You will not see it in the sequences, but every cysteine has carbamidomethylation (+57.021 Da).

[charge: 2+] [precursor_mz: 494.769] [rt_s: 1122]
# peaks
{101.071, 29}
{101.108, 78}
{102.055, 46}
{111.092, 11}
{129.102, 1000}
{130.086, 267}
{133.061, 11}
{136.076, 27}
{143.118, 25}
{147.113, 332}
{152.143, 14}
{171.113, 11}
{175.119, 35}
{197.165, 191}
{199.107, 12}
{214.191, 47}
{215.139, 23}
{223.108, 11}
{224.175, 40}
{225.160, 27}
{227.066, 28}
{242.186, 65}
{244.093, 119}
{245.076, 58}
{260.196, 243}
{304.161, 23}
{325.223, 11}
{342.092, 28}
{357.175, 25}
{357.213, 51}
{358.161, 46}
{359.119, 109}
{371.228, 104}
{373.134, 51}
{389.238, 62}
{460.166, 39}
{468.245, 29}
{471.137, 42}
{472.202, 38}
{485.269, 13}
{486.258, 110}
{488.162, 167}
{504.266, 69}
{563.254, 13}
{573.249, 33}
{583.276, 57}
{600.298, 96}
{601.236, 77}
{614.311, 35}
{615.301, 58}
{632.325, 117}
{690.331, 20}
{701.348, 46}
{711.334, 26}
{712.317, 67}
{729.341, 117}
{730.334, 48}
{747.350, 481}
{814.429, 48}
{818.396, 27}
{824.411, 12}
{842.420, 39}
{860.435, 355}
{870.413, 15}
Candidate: KIDQDELK
Estimated probability: 0.99
Alternative assignments: none in contention
Mods: none | Monoisotopic mass: 987.5237 Da | Intensity explained: 87% | Cleavages seen: 7 of 7 | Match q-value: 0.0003 | Source protein: Sporulation delaying protein family toxin (PV946_17855, A0AAP4DKI2) | Residues: 67-74 | Neutral mass: 987.523 Da | Stretches of unproven order: none
Ion assignments:
m/z 101.071: immonium Q
m/z 101.108: a1
m/z 102.055: immonium E
m/z 129.102: y1-H2O
m/z 130.086: y1-NH3
m/z 147.113: y1
m/z 214.191: a2
m/z 224.175: b2-H2O
m/z 225.160: b2-NH3
m/z 227.066: int DE-H2O
m/z 242.186: b2
m/z 244.093: int DQ
m/z 245.076: int DE
m/z 260.196: y2
m/z 357.175: int IDQ
m/z 357.213: b3
m/z 358.161: int DEL
m/z 359.119: int DQD
m/z 371.228: y3-H2O
m/z 373.134: int QDE
m/z 389.238: y3
m/z 468.245: b4-NH3
m/z 472.202: int IDQD
m/z 485.269: b4
m/z 486.258: parent-NH3²⁺
m/z 488.162: int DQDE
m/z 504.266: y4
m/z 583.276: b5-NH3
m/z 600.298: b5
m/z 614.311: y5-H2O
m/z 615.301: y5-NH3
m/z 632.325: y5
m/z 701.348: a6
m/z 711.334: b6-H2O
m/z 712.317: b6-NH3
m/z 729.341: b6
m/z 747.350: y6
m/z 814.429: a7
m/z 824.411: b7-H2O
m/z 842.420: b7
m/z 860.435: y7

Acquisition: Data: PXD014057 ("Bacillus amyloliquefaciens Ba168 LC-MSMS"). The material is from Bacillus amyloliquefaciens. Sample conditions: strain: Ba168 (CGMCC 6462); material: culture supernatant proteins; medium: inorganic nitrogen medium (glucose, ammonium sulfate); time: 72 h; extract: ammonium sulfate precipitate, tryptic digest. enzyme=trypsin. The instrument used was Q Exactive.